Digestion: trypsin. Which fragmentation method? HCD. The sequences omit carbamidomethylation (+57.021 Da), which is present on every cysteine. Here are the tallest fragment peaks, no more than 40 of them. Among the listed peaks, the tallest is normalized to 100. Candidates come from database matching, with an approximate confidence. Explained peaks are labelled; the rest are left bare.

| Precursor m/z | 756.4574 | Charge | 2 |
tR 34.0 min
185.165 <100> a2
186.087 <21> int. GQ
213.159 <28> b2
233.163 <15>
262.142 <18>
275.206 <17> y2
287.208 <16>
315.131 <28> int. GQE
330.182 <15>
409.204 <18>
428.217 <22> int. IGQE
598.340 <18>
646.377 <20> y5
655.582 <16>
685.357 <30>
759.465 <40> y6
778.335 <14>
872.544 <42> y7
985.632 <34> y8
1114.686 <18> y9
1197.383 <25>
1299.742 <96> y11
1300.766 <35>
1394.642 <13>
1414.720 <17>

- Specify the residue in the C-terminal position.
  K, that is, lysine.

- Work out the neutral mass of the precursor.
  With 1.00728 as the proton mass, (m/z − 1.00728) × 2 = 1510.900 Da.

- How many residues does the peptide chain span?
  It has 13 residues.

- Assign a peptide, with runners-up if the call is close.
  VIGQEIIIEEIKK - 99%

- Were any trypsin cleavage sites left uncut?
  1: after K12.

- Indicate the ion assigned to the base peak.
  Ion: a2. m/z: 185.165. Corresponds to the first 2 residues (VI), charge 1+, minus CO.

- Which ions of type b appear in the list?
  b2.

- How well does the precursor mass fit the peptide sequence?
  The theoretical m/z is 756.4558, which gives an error of +2.1 ppm.